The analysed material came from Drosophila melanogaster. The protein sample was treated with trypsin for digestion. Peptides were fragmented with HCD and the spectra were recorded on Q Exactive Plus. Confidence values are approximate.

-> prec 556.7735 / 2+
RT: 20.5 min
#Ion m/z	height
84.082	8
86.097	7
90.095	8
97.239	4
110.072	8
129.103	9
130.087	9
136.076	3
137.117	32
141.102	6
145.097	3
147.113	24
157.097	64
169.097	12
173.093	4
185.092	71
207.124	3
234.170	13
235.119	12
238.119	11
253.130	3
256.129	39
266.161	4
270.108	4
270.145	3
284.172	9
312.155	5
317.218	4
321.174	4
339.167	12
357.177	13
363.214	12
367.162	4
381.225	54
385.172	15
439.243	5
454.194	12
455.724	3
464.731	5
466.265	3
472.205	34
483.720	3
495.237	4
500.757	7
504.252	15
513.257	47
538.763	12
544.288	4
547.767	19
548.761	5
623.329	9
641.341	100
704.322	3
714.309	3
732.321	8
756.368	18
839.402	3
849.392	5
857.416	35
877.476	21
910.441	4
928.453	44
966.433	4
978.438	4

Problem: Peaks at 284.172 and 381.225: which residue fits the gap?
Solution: Delta = 97.053; match: proline (P) (residue mass 97.053).

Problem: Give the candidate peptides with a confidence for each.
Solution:
#1 SPATDPYPHK	firm, 99%

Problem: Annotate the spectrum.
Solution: 147.113 [y1] | 284.172 [y2] | 381.225 [y3] | 544.288 [y4] | 641.341 [y5] | 321.174 [y5 2+] | 756.368 [y6] | 857.416 [y7] | 928.453 [y8] | 464.731 [y8 2+] | 513.257 [y9 2+] | 185.092 [b2] | 256.129 [b3] | 357.177 [b4] | 472.205 [b5] | 732.321 [b7] | 966.433 [b9] | 483.720 [b9 2+] | 129.103 [y1-H2O] | 130.087 [y1-NH3] | 266.161 [y2-H2O] | 363.214 [y3-H2O] | 839.402 [y7-H2O] | 910.441 [y8-H2O] | 455.724 [y8-H2O 2+] | 504.252 [y9-H2O 2+] | 238.119 [b3-H2O] | 339.167 [b4-H2O] | 454.194 [b5-H2O] | 714.309 [b7-H2O] | 157.097 [a2] | 704.322 [a7] | 547.767 [parent-H2O 2+] | 141.102 [int PA-CO] | 145.097 [int AT-CO] | 169.097 [int PA] | 173.093 [int AT] | 207.124 [int PH-CO] | 235.119 [int PH] | 270.145 [int PAT] | 385.172 [int PATD] | 495.237 [int PYPH] | 84.082 [K-NH3 immonium] | 110.072 [H immonium] | 136.076 [Y immonium]

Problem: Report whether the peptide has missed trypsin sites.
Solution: The peptide contains none.